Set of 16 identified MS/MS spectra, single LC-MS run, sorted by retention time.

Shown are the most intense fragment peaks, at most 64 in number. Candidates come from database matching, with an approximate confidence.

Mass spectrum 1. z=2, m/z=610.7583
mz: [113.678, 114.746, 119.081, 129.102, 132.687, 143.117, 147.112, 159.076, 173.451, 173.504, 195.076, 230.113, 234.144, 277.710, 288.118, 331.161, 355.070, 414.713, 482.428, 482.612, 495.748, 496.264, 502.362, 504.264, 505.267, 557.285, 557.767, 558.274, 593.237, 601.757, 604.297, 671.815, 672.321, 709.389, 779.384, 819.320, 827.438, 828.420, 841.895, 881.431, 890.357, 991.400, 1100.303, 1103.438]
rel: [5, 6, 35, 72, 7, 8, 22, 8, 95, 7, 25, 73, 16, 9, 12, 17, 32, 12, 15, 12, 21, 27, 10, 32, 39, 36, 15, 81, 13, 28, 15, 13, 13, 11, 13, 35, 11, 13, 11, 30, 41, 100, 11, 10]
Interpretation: TQTASC[+58.0055]YSSSK (confidence 90%)
Observed mass: 1219.502 Da
Identified fragments: 991.400 (y9), 230.113 (b2), 129.102 (y1-H2O), 890.357 (y8), 819.320 (y7), 601.757 (prec-H2O++), 147.112 (y1), 331.161 (b3), 234.144 (y2)

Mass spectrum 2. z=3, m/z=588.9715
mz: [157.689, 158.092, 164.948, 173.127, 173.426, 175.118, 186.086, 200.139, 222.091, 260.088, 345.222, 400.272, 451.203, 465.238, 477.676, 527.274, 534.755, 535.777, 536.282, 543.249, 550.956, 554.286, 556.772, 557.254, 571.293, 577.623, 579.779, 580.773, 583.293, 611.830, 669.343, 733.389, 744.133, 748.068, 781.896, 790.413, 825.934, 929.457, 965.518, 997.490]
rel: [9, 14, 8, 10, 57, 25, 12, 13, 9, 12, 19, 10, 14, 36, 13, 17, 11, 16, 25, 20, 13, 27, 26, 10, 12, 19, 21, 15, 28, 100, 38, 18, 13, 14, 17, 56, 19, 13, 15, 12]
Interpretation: NANKDTRPSATLSYAR (confidence 90%)
PTMs: none
Error: +0.7 ppm
Observed mass: 1763.893 Da
Identified fragments: 611.830 (y11++), 790.413 (y14++), 669.343 (y12++), 583.293 (prec-NH3+++), 175.118 (y1), 543.249 (b5), 825.934 (y15++), 733.389 (y13++), 527.274 (y14+++), 781.896 (y14-NH3++), 965.518 (y9), 158.092 (a2), 550.956 (y15+++), 186.086 (b2)

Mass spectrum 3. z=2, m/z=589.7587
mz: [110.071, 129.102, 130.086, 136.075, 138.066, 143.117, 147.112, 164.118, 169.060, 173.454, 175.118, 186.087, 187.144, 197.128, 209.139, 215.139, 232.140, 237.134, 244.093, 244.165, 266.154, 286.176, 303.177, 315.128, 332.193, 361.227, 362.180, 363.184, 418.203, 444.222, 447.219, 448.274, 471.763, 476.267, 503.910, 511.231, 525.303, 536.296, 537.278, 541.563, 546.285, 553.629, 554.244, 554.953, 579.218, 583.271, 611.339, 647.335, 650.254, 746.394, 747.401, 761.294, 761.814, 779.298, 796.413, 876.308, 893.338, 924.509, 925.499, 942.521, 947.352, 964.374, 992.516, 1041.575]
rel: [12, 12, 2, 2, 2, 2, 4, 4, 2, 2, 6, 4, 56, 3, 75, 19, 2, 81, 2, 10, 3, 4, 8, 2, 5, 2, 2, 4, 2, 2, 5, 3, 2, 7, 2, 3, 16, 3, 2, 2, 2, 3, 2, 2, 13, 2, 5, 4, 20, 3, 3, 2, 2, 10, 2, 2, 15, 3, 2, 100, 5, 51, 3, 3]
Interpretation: TIANEAC[+58.0055]DAGR (confidence 90%)
Observed mass: 1177.503 Da
Identified fragments: 187.144 (a2), 964.374 (y9), 650.254 (y6), 215.139 (b2), 893.338 (y8), 579.218 (y5), 779.298 (y7), 303.177 (y3), 175.118 (y1), 947.352 (y9-NH3), 286.176 (b3), 197.128 (b2-H2O), 583.271 (b6-NH3), 876.308 (y8-NH3), 232.140 (y2), 244.093 (int. DAG), 418.203 (y4), 315.128 (int. ANE)
Further peaks fit a co-eluting peptide: HVPVVTVDGQK (2+), giving 147.112 (y1), 237.134 (b2), 332.193 (y3), 447.219 (y4), 546.285 (y5), 647.335 (y6), 942.521 (y9)

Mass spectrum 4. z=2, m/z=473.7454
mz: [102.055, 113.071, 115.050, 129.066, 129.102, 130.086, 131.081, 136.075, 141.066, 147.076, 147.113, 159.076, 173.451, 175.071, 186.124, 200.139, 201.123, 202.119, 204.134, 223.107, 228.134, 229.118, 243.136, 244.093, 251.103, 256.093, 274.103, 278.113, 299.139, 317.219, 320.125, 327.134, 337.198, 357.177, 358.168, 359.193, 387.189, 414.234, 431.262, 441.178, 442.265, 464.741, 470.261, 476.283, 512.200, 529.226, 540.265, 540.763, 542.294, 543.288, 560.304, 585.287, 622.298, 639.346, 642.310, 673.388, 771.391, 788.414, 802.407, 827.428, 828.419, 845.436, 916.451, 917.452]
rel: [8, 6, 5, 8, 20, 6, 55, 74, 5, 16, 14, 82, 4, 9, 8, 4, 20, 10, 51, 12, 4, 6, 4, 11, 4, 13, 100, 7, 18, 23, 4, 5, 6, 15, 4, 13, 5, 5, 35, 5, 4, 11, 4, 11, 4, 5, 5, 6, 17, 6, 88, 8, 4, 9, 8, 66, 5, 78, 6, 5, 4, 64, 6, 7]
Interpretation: TGDIENIGK (confidence 99%)
PTMs: none
Error: -0.5 ppm
Observed mass: 945.476 Da
Identified fragments: 274.103 (b3), 560.304 (y5), 159.076 (b2), 788.414 (y7), 673.388 (y6), 845.436 (y8), 131.081 (a2), 204.134 (y2), 431.262 (y4), 317.219 (y3), 201.123 (int. DI-CO), 129.102 (y1-H2O), 542.294 (y5-H2O), 357.177 (int. IEN), 147.113 (y1), 359.193 (a4), 256.093 (b3-H2O), 464.741 (prec-H2O++), 244.093 (int. EN), 102.055 (immonium E), 186.124 (y2-H2O), 337.198 (y6++), 130.086 (y1-NH3), 229.118 (int. DI), 141.066 (b2-H2O), 771.391 (y7-NH3), 827.428 (y8-H2O), 414.234 (y4-NH3), 387.189 (b4), 200.139 (int. NI-CO), 470.261 (int. IENI), 243.136 (int. IE), 228.134 (int. NI)
Further peaks fit a co-eluting peptide: SSYYNYYSNKK (3+), giving 175.071 (b2), 476.283 (y4), 639.346 (y5), 802.407 (y6), 916.451 (y7)

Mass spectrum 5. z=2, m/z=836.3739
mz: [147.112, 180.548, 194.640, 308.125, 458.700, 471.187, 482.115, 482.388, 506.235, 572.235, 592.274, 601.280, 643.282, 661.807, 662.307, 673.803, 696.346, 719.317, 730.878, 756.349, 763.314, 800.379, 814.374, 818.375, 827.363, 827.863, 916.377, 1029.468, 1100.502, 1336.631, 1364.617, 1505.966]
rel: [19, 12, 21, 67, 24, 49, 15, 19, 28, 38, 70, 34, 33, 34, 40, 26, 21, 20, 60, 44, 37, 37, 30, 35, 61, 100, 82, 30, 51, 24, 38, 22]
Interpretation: FSDRHTGDLATYC[+58.0055]K (confidence 90%)
Observed mass: 1670.733 Da
Identified fragments: 827.863 (prec-NH3++), 916.377 (b8), 592.274 (b11-H2O++), 308.125 (y2), 827.363 (prec-H2O++), 1100.502 (b10), 471.187 (y3), 756.349 (y6), 662.307 (y11++ M+1), 572.235 (y4), 1364.617 (b12), 763.314 (b13++), 661.807 (y11++), 601.280 (b11++), 643.282 (y5), 1029.468 (b9), 506.235 (b4), 673.803 (b12-H2O++), 458.700 (b8++), 719.317 (y12++), 147.112 (y1)

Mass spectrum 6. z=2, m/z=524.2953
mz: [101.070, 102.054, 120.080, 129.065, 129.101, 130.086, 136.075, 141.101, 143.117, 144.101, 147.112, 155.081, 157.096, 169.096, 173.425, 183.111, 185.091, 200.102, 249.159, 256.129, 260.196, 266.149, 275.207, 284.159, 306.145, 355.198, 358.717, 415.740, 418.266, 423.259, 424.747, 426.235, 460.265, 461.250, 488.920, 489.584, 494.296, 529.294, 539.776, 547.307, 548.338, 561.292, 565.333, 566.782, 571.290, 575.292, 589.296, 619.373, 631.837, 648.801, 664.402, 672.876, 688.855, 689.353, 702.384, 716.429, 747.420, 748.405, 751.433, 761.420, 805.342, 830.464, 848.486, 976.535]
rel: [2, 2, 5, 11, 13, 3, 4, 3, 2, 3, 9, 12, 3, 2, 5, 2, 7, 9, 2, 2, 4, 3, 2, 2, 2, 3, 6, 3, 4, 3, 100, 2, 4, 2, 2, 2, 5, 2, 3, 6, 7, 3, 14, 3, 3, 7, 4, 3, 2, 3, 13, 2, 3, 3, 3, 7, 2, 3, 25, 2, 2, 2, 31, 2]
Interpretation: AGAPSVAAYIK (confidence 99%)
PTMs: none
Error: +0.0 ppm
Observed mass: 1046.576 Da
Identified fragments: 424.747 (y8++), 848.486 (y8), 751.433 (y7), 565.333 (y5), 129.101 (y1-H2O), 664.402 (y6), 129.065 (b2), 147.112 (y1), 200.102 (b3), 185.091 (int. PS), 494.296 (y4), 589.296 (int. PSVAAY), 260.196 (y2), 460.265 (y9++), 136.075 (immonium Y), 415.740 (y8-H2O++), 355.198 (int. APSV), 130.086 (y1-NH3), 266.149 (int. PSV-H2O), 157.096 (int. PS-CO), 423.259 (y3), 141.101 (int. AP-CO), 426.235 (int. PSVAA), 101.070 (a2), 169.096 (int. AP), 256.129 (int. APS), 284.159 (int. PSV), 306.145 (int. AAY), 976.535 (y10)

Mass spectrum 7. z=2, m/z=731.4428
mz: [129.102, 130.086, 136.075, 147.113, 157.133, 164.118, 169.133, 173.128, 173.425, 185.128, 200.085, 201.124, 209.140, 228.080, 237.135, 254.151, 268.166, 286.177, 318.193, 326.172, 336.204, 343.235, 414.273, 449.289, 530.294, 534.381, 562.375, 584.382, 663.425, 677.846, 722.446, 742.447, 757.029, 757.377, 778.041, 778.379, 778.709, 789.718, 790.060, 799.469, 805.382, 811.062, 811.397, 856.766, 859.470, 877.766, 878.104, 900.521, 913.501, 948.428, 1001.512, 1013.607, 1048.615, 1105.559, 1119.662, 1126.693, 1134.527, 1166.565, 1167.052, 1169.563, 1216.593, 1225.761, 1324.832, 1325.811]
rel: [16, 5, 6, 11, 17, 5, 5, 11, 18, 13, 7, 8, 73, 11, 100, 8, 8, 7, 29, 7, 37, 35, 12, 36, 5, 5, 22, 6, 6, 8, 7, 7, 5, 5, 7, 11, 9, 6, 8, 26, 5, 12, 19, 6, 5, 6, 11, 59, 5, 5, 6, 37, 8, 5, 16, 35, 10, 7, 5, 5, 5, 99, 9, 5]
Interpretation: HVVLITGGTGLAPVK (confidence 99%)
PTMs: none
Error: -0.3 ppm
Observed mass: 1460.871 Da
Identified fragments: 237.135 (b2), 1225.761 (y13), 209.140 (a2), 900.521 (y10), 336.204 (b3), 1013.607 (y11), 449.289 (b4), 1126.693 (y12), 343.235 (y3), 318.193 (b3-H2O), 799.469 (y9), 562.375 (b5), 157.133 (int. LA-CO), 1119.662 (b12), 129.102 (y1-H2O), 185.128 (int. LA), 414.273 (y4), 147.113 (y1), 1324.832 (y14), 268.166 (int. APV), 1048.615 (b11), 742.447 (y8), 722.446 (prec-H2O++), 663.425 (b6), 584.382 (y6), 534.381 (a5), 130.086 (y1-NH3)

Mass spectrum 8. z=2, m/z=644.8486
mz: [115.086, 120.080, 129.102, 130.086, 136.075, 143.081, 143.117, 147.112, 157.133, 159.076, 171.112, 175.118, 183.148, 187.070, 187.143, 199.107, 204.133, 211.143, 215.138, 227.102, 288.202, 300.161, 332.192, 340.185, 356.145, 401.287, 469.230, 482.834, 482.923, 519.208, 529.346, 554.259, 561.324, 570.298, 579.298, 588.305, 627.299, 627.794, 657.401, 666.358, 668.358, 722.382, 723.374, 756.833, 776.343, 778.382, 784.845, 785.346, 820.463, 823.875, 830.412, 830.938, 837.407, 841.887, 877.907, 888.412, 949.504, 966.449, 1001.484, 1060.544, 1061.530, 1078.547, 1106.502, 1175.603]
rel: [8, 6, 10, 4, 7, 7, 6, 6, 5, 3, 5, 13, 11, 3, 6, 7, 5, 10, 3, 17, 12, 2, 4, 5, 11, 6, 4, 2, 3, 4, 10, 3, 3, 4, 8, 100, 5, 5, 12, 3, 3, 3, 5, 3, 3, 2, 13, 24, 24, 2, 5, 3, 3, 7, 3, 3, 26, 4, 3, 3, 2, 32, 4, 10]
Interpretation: LPEEYQQLIR (confidence 99%)
PTMs: none
Error: +0.3 ppm
Observed mass: 1287.683 Da
Identified fragments: 588.305 (y9++), 1078.547 (y8), 949.504 (y7), 820.463 (y6), 227.102 (int. PE), 175.118 (y1), 657.401 (y5), 288.202 (y2), 356.145 (int. PEE), 183.148 (a2), 211.143 (b2), 1175.603 (y9), 529.346 (y4), 579.298 (y9-H2O++), 199.107 (int. PE-CO), 136.075 (immonium Y), 401.287 (y3), 340.185 (b3), 469.230 (b4), 519.208 (int. PEEY), 1060.544 (y8-H2O), 888.412 (b7), 1001.484 (b8), 1061.530 (y8-NH3)

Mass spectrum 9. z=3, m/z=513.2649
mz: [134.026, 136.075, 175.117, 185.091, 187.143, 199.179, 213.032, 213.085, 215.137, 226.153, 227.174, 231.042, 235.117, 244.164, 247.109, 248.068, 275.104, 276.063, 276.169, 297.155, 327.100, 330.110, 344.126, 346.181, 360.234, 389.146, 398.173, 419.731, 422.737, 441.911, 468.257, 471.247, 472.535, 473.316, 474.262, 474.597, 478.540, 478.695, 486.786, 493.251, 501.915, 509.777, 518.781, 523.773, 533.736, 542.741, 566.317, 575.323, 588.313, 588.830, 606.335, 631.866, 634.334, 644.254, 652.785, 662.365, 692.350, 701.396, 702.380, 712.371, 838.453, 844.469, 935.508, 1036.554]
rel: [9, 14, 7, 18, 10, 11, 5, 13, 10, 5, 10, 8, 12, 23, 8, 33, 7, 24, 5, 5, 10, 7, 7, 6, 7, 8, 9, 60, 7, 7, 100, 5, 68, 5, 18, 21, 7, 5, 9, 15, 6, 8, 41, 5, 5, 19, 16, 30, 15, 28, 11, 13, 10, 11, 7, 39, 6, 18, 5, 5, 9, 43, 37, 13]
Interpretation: NC[+58.0055]IITPHISWAPK (confidence 90%)
Observed mass: 1536.773 Da
Identified fragments: 468.257 (y8++), 419.731 (y7++), 518.781 (y9++), 935.508 (y8), 248.068 (a2), 575.323 (y10++), 276.063 (b2), 244.164 (y2), 701.396 (y6), 566.317 (y10-H2O++), 588.313 (y5), 1036.554 (y9), 631.866 (y11++), 235.117 (int. PH), 199.179 (int. II-CO), 187.143 (int. IT-CO), 215.137 (int. IT), 227.174 (int. II), 838.453 (y7), 389.146 (b3), 247.109 (int. C[+58.0055]I-CO), 509.777 (y9-H2O++), 275.104 (int. C[+58.0055]I), 692.350 (int. PHISWA), 712.371 (y12++), 226.153 (y2-H2O)

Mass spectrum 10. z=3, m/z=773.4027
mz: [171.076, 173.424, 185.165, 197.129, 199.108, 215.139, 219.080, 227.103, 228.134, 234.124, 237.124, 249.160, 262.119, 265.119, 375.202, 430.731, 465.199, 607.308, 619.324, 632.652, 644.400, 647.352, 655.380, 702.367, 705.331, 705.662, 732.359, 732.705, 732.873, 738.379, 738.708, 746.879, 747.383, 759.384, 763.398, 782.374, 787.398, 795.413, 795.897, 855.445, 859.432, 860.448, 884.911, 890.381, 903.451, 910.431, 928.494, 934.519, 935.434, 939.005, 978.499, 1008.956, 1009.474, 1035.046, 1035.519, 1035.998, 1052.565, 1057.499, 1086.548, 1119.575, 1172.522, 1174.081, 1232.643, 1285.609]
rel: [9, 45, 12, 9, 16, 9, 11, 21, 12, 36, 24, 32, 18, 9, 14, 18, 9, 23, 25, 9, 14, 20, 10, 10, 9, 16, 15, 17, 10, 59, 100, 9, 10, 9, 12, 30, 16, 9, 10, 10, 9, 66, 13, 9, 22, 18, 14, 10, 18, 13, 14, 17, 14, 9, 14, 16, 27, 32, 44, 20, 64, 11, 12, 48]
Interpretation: TYEAIIKGENIPEPGVPESFK (confidence 90%)
PTMs: none
Error: +0.9 ppm
Observed mass: 2317.186 Da
Identified fragments: 860.448 (y8), 1086.548 (y10), 237.124 (a2), 607.308 (y5), 1119.575 (b10), 430.731 (y8++), 1232.643 (b11), 763.398 (y7), 265.119 (b2), 465.199 (b4)

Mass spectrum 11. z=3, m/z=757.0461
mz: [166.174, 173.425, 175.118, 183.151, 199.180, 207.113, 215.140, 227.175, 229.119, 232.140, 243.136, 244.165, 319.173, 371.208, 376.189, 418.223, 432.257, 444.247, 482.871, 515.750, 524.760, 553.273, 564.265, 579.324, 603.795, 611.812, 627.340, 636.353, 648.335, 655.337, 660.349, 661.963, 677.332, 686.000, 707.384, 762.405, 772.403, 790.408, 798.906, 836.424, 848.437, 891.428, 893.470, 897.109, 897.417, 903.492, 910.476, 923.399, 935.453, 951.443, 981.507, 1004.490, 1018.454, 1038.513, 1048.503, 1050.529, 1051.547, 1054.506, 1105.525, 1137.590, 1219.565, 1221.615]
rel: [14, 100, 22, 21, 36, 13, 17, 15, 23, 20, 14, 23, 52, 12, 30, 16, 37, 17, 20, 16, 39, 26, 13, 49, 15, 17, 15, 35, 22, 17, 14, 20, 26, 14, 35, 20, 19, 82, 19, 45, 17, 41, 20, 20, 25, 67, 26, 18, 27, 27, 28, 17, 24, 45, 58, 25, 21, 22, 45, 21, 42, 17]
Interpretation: AAAGKDYIIFNGPDEQFISGR (confidence 99%)
PTMs: none
Error: -0.5 ppm
Observed mass: 2268.116 Da
Identified fragments: 790.408 (b8), 903.492 (b9), 1048.503 (y9), 319.173 (y3), 579.324 (y5), 836.424 (y7), 1105.525 (y10), 1219.565 (y11), 524.760 (y9++), 432.257 (y4), 199.180 (int. II-CO), 707.384 (y6), 951.443 (y8), 553.273 (y10++), 677.332 (b7), 175.118 (y1), 232.140 (y2), 772.403 (b8-H2O), 1221.615 (b12), 515.750 (y9-H2O++), 227.175 (int. II)

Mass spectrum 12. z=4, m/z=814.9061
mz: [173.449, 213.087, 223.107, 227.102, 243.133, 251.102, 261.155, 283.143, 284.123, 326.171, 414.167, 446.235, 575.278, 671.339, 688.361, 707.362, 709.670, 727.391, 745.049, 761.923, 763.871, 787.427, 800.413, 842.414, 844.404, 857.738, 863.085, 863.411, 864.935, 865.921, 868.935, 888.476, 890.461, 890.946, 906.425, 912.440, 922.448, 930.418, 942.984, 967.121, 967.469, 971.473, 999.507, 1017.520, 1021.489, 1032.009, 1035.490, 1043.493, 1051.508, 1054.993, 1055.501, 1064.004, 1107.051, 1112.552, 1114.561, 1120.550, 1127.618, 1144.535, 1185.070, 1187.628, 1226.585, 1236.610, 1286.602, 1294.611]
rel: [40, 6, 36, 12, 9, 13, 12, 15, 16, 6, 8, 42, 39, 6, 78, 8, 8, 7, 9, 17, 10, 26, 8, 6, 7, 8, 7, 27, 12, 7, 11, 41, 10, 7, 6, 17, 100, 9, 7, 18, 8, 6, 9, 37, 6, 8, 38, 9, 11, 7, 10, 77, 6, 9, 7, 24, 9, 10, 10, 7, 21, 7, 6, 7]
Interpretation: KLTLNLGYSHPVEM[Oxidation]EDPEGIETVLEGQNK (confidence 99%)
PTMs: oxidation on M14
Error: -0.5 ppm
Observed mass: 3255.595 Da
Identified fragments: 922.448 (b16++), 688.361 (y6), 1064.004 (b19++), 446.235 (y4), 888.476 (y8), 575.278 (y5), 1035.490 (b18++), 1017.520 (y9), 223.107 (int. YS-CO), 787.427 (y7), 1120.550 (b20++), 1226.585 (b22-H2O++), 284.123 (int. PEG), 251.102 (int. YS), 227.102 (int. PE), 261.155 (y2), 864.935 (b15++), 1055.501 (b19-NH3++), 1185.070 (b21++), 1127.618 (b10), 243.133 (int. IE), 709.670 (b19+++), 800.413 (b14++), 707.362 (y13++), 1187.628 (y11), 1054.993 (b19-H2O++), 671.339 (y6-NH3), 326.171 (int. PVE), 213.087 (int. DP)

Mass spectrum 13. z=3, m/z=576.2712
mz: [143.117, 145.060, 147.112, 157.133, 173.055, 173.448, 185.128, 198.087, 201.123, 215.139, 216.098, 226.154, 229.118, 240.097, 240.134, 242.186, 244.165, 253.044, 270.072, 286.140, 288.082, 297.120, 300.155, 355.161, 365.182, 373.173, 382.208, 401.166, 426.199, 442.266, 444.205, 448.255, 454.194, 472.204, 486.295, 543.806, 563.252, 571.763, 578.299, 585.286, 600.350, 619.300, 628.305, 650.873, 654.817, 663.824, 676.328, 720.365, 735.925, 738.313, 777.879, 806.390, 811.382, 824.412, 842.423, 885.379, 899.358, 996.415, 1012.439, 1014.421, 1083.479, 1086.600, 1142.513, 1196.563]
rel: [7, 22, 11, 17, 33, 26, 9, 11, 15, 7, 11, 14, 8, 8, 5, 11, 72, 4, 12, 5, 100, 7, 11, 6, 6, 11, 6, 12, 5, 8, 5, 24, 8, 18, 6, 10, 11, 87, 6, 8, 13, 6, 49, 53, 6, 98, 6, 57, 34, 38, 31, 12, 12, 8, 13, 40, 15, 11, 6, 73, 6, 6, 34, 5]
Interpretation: DGDLAIKEFC[+58.0055]EGFPK (confidence 90%)
Observed mass: 1725.792 Da
Identified fragments: 288.082 (b3), 663.824 (y11++), 571.763 (y9++), 1014.421 (y8), 244.165 (y2), 720.365 (y12++), 628.305 (y10++), 885.379 (y7), 738.313 (y6), 1142.513 (y9), 173.055 (b2), 777.879 (y13++), 448.255 (y4), 145.060 (a2), 472.204 (b5), 157.133 (int. LA-CO), 201.123 (int. DL-CO), 226.154 (y2-H2O), 842.423 (b8), 270.072 (b3-H2O), 806.390 (y14++), 401.166 (b4), 563.252 (y9-NH3++), 242.186 (int. IK), 300.155 (int. DLA), 996.415 (y8-H2O), 373.173 (a4), 147.112 (y1), 185.128 (int. LA), 229.118 (int. DL), 442.266 (int. AIKE), 824.412 (b8-H2O), 585.286 (b6), 454.194 (b5-H2O), 654.817 (y11-H2O++), 619.300 (y10-H2O++), 286.140 (int. GDL), 444.205 (a5)

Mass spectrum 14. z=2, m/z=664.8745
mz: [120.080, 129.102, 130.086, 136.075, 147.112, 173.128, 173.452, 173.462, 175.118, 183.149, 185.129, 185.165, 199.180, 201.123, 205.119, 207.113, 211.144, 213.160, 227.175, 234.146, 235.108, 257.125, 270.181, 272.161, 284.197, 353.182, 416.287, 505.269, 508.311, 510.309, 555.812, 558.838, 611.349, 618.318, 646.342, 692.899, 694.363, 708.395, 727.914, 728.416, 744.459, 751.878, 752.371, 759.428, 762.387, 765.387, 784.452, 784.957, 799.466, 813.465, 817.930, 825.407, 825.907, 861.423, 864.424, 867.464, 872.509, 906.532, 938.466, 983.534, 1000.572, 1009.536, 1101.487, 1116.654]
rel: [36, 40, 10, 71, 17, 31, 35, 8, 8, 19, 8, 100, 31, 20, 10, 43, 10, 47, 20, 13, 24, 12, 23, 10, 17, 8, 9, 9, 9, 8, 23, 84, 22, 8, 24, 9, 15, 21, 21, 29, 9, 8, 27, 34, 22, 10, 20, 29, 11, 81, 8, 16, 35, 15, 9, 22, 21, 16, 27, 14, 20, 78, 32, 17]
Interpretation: SLQQLLDDGVLK (confidence 90%)
PTMs: none
Error: -0.2 ppm
Observed mass: 1327.734 Da
Identified fragments: 129.102 (y1-H2O), 759.428 (y7), 173.128 (a2), 646.342 (y6), 555.812 (y10-H2O++), 872.509 (y8), 1000.572 (y9), 201.123 (b2), 147.112 (y1), 983.534 (y9-NH3), 130.086 (y1-NH3), 416.287 (y4)

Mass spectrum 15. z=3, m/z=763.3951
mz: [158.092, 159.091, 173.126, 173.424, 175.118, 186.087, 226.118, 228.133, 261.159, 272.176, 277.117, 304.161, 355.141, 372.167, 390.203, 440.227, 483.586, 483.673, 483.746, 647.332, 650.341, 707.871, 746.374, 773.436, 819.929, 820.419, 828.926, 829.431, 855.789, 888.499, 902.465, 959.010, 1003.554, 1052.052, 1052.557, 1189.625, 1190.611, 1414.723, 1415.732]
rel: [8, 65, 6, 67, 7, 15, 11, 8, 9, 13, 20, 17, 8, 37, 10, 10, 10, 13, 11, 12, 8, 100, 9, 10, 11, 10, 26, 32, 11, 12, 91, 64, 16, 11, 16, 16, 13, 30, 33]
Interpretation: ANWLFELPQWDKILTEER (confidence 99%)
PTMs: none
Error: -0.1 ppm
Observed mass: 2287.163 Da
Identified fragments: 707.871 (y11++), 902.465 (y14++), 159.091 (immonium W), 959.010 (y15++), 372.167 (b3), 1415.732 (y11 M+1), 829.431 (y13++ M+1), 1414.723 (y11), 828.926 (y13++), 277.117 (int. FE), 304.161 (y2), 1052.557 (y16++ M+1), 1189.625 (y9), 1003.554 (y8), 186.087 (b2), 647.332 (y5), 888.499 (y7), 819.929 (y13-H2O++), 1052.052 (y16++), 226.118 (int. PQ), 820.419 (y13-NH3++), 390.203 (int. LFE), 261.159 (int. LF), 158.092 (a2), 355.141 (b3-NH3), 650.341 (y10-H2O++), 175.118 (y1)

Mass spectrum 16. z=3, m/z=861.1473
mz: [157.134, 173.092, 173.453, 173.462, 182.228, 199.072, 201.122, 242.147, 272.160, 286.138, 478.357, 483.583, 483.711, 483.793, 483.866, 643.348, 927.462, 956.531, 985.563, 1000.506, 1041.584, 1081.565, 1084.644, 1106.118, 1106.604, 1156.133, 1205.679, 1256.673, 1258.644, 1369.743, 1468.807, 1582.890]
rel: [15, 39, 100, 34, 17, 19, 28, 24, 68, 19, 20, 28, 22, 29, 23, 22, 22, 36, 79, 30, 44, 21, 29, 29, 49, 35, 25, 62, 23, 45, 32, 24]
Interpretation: TAVVEGLAQMIVLGDVPETILEKR (confidence 90%)
PTMs: none
Error: +0.2 ppm
Observed mass: 2580.420 Da
Identified fragments: 985.563 (y8), 272.160 (b3), 1256.673 (y11), 1369.743 (y12), 1041.584 (y19++), 173.092 (b2), 956.531 (y17++), 1000.506 (b10), 1106.118 (y20++), 1084.644 (y9), 242.147 (int. GLA), 286.138 (int. VEG)

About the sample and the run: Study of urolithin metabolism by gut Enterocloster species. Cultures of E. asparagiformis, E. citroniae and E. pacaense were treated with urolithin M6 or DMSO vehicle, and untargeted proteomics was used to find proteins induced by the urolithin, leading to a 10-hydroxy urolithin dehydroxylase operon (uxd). Sample conditions: material: cell lysate; treatment: vehicle (DMSO); time: 4 h. Digestion was done with trypsin. What were the spectra measured on? Orbitrap Fusion.